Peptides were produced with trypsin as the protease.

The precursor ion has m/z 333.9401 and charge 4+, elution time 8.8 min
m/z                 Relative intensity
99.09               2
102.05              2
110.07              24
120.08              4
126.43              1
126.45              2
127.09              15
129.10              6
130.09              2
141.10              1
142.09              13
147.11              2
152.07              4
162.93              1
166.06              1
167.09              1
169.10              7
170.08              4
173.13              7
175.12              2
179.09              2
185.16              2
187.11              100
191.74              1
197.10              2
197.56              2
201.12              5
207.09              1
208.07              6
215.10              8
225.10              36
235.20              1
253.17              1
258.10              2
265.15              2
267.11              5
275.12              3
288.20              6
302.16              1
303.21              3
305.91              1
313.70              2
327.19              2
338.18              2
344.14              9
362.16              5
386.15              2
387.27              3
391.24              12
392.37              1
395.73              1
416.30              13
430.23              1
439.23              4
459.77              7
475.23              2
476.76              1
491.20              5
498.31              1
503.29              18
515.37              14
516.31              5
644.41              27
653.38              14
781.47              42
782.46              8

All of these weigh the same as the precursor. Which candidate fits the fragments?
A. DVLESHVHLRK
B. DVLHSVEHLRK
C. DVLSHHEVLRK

It's C: DVLSHHEVLRK. In terms of matched b and y ions, the counts are 5 for A, 7 for B and 10 for C.

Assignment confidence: confident, 99%
Assigned peaks:
mz,ion
147.11,y1
303.21,y2
416.30,y3
515.37,y4
644.41,y5
781.47,y6
391.24,y6++
459.77,y7++
503.29,y8++
215.10,b2
129.10,y1-H2O
130.09,y1-NH3
313.70,y5-H2O++
187.11,a2
173.13,internal-LS-CO
197.10,internal-SH-CO
201.12,internal-LS
207.09,internal-SH-H2O
225.10,internal-SH
267.11,internal-HE
275.12,internal-HH
338.18,internal-LSH
344.14,internal-SHH-H2O
362.16,internal-SHH
491.20,internal-SHHE
498.31,internal-EVLR
102.05,E immonium
110.07,H immonium